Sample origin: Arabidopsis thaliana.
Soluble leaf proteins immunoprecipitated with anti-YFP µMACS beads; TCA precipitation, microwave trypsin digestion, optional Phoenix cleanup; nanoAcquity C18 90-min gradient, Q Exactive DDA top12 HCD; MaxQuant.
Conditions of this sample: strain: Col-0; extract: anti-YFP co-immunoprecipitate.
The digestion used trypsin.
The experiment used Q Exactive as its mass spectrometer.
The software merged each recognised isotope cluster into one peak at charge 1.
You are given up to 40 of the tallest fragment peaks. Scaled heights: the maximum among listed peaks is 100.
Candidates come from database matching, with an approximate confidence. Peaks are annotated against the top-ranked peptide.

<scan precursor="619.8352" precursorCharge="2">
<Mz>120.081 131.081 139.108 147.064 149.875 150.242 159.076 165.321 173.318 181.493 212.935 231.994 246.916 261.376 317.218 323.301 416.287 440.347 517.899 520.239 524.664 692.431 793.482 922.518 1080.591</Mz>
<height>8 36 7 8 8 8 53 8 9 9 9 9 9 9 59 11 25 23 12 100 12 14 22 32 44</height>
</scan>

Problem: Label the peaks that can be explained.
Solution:
m/z 317.218: y3
m/z 159.076: b2
m/z 1080.591: y10
m/z 131.081: a2
m/z 922.518: y8
m/z 416.287: y4
m/z 793.482: y7
m/z 692.431: y6

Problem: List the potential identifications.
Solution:
1. SASAETYLVGLK (almost certain, 99%)

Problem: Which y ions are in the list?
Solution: y3, y4, y6, y7, y8 and y10.